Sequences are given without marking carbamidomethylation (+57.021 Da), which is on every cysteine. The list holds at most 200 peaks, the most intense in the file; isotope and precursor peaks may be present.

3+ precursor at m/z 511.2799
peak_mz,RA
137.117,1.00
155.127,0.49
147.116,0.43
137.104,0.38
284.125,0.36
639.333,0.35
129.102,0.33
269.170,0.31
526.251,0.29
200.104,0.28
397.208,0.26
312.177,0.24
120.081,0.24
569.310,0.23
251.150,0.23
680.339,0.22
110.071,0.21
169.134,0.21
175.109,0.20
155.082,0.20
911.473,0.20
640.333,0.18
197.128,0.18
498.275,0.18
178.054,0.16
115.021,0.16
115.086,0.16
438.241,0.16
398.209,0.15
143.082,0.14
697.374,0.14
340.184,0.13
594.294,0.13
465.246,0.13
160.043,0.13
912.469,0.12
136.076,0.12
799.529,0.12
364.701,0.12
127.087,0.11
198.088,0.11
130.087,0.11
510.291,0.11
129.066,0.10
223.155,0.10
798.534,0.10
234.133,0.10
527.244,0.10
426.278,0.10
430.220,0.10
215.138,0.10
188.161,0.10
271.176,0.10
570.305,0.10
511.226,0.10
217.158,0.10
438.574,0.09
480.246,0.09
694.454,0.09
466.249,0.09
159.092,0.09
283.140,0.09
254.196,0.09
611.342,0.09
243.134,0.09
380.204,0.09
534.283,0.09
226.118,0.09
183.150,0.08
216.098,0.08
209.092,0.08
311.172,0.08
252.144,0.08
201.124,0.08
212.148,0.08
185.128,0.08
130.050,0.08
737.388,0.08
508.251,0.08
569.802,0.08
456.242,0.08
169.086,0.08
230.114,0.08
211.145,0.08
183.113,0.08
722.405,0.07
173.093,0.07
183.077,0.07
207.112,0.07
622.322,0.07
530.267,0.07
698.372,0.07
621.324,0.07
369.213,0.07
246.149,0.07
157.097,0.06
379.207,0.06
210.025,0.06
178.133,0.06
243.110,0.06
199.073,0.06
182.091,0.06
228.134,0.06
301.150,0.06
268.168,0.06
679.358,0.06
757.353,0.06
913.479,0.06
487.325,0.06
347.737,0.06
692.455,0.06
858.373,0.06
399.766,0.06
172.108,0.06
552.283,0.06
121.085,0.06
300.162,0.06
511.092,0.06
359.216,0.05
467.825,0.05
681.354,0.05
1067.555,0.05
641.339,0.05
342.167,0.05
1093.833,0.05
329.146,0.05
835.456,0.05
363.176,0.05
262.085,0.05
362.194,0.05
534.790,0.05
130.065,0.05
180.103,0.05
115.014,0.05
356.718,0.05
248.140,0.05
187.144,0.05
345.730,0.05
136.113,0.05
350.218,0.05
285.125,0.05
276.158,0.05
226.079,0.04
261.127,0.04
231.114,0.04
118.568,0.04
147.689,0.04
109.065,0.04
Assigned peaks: 155.127 y1+ +K[Label:13C(6)15N(2)]; 269.170 y2+ +N; 498.275 y4+ +TQ; 569.310 y5+ +A; 697.374 y6+ +Q; 211.145 b2+ +LP; 268.168 b3+ +G; 397.208 b4+ +E; 639.333 b6+ +LE; 835.456 b8+ +PV; 137.117 y1-H2O+; 252.144 y2-NH3+; 380.204 y3-NH3+; 552.283 y5-NH3+; 276.158 y5-H2O++; 679.358 y6-H2O+; 680.339 y6-NH3+; 340.184 y6-H2O++; 438.241 y8-H2O++; 621.324 b6-H2O+; 183.150 a2+; 369.213 a4+; 611.342 a6+; 283.140 int(QAT-H2O); 284.125 int(PGE); 301.150 int(QAT); 526.251 int(PGELE); 285.125 int(PGE) M+1; 398.209 b4+ M+1; 640.333 b6+ M+1; 641.339 b6+ M+2; 698.372 y6+ M+1
Suggested sequence: LPGELEPVQATQNK[Label:13C(6)15N(2)]
Certainty: 99%
Calculated mass: 1530.8133 Da; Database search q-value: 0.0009; Source protein: Eukaryotic translation initiation factor 3 subunit G (EIF3G, O75821); Location: 196-209; Protein's organism: Homo sapiens; Measured neutral mass: 1530.818 Da; Residues the ladder does not order: L1-P2, L5-E6, P7-V8, T11-Q12

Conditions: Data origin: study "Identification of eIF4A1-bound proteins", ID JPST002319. Sample from Homo sapiens. The study identifies proteins bound to the translation initiation factor eIF4A1 in HEK293 cells. Lysates from unlabelled naive cells and heavy-labelled cells expressing SBP-tagged eIF4A1 were subjected to streptavidin pulldown and pooled for a single SILAC LC-MS/MS analysis. Sample details: strain: HEK293; material: cells; extract: streptavidin pulldown; silac mix: light naive cells vs heavy SBP-tagged eIF4A1-expressing cells. enzyme=trypsin. Tandem mass spectra were obtained on Q Exactive.